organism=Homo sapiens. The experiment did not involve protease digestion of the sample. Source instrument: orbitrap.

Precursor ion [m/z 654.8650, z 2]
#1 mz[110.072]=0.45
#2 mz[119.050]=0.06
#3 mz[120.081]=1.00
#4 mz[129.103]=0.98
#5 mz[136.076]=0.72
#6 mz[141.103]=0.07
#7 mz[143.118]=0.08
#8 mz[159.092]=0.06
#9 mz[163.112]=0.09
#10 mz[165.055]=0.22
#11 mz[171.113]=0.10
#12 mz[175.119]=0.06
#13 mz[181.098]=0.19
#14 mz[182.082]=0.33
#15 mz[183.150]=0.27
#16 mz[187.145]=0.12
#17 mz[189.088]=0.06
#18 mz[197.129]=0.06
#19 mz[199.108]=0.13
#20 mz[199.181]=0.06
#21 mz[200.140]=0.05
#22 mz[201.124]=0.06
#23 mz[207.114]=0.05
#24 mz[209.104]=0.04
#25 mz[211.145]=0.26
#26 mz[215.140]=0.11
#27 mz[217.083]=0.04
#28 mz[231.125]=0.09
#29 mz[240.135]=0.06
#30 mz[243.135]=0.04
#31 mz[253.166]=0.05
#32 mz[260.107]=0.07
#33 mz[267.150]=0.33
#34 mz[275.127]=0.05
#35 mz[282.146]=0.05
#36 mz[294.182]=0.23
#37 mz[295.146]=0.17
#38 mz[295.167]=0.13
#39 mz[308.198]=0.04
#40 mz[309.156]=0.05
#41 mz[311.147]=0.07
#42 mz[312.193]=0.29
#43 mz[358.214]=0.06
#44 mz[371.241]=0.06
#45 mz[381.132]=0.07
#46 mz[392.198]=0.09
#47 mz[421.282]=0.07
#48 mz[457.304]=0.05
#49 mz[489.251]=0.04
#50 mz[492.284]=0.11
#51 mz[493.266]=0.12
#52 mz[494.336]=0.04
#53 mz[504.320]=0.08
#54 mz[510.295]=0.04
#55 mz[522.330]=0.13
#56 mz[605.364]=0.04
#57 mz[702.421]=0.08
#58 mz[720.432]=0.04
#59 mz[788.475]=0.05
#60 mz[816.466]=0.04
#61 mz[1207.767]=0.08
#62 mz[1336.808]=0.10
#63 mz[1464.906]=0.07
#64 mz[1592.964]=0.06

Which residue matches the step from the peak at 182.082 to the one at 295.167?
With a residue mass of 113.084, leucine or isoleucine (L/I) matches the gap of 113.085.

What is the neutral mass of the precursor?
The m/z less the proton mass (1.00728), all multiplied by 2, is 1307.715 Da.

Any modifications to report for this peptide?
No, nothing to report.

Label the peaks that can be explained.
182.082 [y1+ +Y], 295.167 [y2+ +L], 493.266 [y4+ +PT], 295.146 [b2+ +FF], 392.198 [b3+ +P], 816.466 [b7+], 267.150 [a2+], 788.475 [a7+], 294.182 [internal PLT-H2O], 308.198 [internal PLP], 312.193 [internal PLT], 358.214 [internal FPL], 421.282 [internal PLPL], 510.295 [internal PLTPT], 522.330 [internal PLPLT], 120.081 [imm F], 136.076 [imm Y]

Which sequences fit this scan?
  FFPLPLTPTLY - 0.99

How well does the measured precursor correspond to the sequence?
m/z calculated: 654.8656. Resulting error: -0.9 ppm.

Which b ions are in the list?
b2, b3 and b7.

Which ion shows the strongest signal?
The ion at m/z 120.081 is imm F, corresponding to the immonium ion of phenylalanine.